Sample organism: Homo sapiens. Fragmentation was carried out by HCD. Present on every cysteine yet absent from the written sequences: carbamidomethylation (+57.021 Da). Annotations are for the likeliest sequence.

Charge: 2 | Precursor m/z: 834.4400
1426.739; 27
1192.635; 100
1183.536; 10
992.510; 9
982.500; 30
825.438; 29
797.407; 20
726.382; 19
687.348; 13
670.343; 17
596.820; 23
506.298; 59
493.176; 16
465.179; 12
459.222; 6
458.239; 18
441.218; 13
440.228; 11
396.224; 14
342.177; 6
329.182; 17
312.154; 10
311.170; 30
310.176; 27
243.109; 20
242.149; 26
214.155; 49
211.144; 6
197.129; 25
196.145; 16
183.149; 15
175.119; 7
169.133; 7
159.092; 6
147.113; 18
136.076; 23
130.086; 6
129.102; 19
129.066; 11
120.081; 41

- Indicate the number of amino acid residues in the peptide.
  The peptide is 15 residues long.

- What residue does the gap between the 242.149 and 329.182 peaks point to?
  Peak-to-peak difference 87.033; matches serine (S), residue mass 87.032.

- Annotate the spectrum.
  147.11: y1 +K
310.18: y2 +Y
506.30: y4 +PV
726.38: y6 +GY
982.50: y9 +GQA
1192.64: y11 +PL
596.82: y11++
1426.74: y13 +SF
242.15: b2 +QI
329.18: b3 +S
129.10: y1-H2O
130.09: y1-NH3
311.17: b3-H2O
312.15: b3-NH3
458.24: b4-H2O
459.22: b4-NH3
214.16: a2
825.44: p-H2O++
129.07: int(AG)
169.13: int(PV-CO)
183.15: int(PL-CO)
197.13: int(PV)
211.14: int(PL)
396.22: int(PLGQ)
120.08: imm(F)
136.08: imm(Y)

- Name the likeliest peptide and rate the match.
  QISFPLGQAGYPVYK (secure)

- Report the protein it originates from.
  Proline dehydrogenase 1, mitochondrial (PRODH, O43272), residues 533 to 547.

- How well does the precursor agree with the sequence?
  Expected m/z 834.4432; deviation -3.9 ppm.

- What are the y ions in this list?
  y1, y2, y4, y6, y9, y11 and y13.